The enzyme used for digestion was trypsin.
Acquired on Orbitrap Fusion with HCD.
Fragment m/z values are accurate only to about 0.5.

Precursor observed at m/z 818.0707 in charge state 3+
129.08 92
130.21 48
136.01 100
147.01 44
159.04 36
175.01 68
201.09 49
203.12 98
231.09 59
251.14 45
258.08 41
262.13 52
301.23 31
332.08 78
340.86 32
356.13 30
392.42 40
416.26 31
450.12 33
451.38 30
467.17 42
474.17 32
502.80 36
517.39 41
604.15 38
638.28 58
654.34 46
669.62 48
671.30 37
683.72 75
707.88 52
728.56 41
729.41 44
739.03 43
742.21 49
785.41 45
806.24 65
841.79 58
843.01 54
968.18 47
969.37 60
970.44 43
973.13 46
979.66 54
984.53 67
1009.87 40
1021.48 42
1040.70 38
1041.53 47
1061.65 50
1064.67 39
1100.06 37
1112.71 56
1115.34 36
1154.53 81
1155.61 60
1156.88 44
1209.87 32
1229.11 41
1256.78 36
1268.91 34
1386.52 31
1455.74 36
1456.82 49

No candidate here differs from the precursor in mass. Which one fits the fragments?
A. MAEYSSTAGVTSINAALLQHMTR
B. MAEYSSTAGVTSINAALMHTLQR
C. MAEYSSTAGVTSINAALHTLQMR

It's B: MAEYSSTAGVTSINAALMHTLQR.

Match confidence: 0.99
Assigned peaks: 416.26 y3 +LQR, 517.39 y4 +T, 654.34 y5 +H, 785.41 y6 +M, 969.37 y8 +AL, 1040.70 y9 +A, 1154.53 y10 +N, 1455.74 y13 +TSI, 728.56 y13^2, 806.24 y15^2 +GV, 841.79 y16^2 +A, 979.66 y19^2 +SST, 707.88 y20^3 +Y, 203.12 b2 +MA, 332.08 b3 +E, 742.21 b15^2, 175.01 y1 or a2, 136.01 Imm-Y, 970.44 y8 isotope, 1155.61 y10 isotope